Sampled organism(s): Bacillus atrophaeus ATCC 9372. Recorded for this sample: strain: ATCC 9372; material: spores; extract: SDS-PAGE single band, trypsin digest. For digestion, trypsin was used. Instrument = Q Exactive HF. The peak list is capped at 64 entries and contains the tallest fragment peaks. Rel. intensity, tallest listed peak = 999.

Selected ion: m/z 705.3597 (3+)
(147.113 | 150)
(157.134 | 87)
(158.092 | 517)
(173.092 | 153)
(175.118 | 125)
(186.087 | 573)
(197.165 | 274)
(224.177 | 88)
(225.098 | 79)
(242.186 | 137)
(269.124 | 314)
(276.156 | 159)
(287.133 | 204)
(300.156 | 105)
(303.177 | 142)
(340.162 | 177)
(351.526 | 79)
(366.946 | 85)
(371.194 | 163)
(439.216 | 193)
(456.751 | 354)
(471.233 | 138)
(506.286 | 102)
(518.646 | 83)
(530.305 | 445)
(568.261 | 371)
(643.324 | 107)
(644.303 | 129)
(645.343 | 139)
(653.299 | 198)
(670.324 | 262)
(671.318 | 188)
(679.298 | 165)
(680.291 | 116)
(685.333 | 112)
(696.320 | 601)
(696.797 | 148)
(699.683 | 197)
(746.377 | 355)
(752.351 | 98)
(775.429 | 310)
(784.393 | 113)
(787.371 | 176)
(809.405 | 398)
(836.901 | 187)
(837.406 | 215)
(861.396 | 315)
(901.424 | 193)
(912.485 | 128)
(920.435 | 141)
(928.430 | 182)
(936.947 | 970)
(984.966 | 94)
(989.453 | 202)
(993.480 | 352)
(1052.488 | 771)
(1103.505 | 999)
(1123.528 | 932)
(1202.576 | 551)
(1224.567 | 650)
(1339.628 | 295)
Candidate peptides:
#1 KIAEVAYHVNQDTDNIGAR | 99%
Modifications: none | Molecular formula: C90H144N28O31 | Calculated monoisotopic mass: 2113.0552 Da | Error: +1.0 ppm | Intensity explained: 52% | Bonds covered: 15 of 18 | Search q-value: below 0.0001 | Organism: Bacillus atrophaeus
Fragment ions: [(175.118, "y1 +R"), (303.177, "y3 +GA"), (530.305, "y5 +NI"), (645.343, "y6 +D"), (746.377, "y7 +T"), (861.396, "y8 +D"), (989.453, "y9 +Q"), (1103.505, "y10 +N"), (1202.576, "y11 +V"), (1339.628, "y12 +H"), (670.324, "y12++"), (787.371, "y14++ +AY"), (836.901, "y15++ +V"), (901.424, "y16++ +E"), (936.947, "y17++ +A"), (993.480, "y18++ +I"), (242.186, "b2 +KI"), (775.429, "b7"), (912.485, "b8 +H"), (456.751, "b8++"), (506.286, "b9++ +V"), (158.092, "y1-NH3"), (928.430, "y17-NH3++"), (984.966, "y18-NH3++"), (224.177, "b2-H2O"), (699.683, "p-NH3+++"), (300.156, "internal AEV"), (371.194, "internal AEVA"), (471.233, "internal VAYH"), (837.406, "y15++ isotope")]
Further peaks fit a co-eluting peptide: NATADQIQEYEK [z=2] - y1 147.113, b2 186.087, y2 276.156, b3 287.133, y3 439.216, y4 568.261, y5 696.320, y6 809.405, y8 1052.488, y9 1123.528, y10 1224.567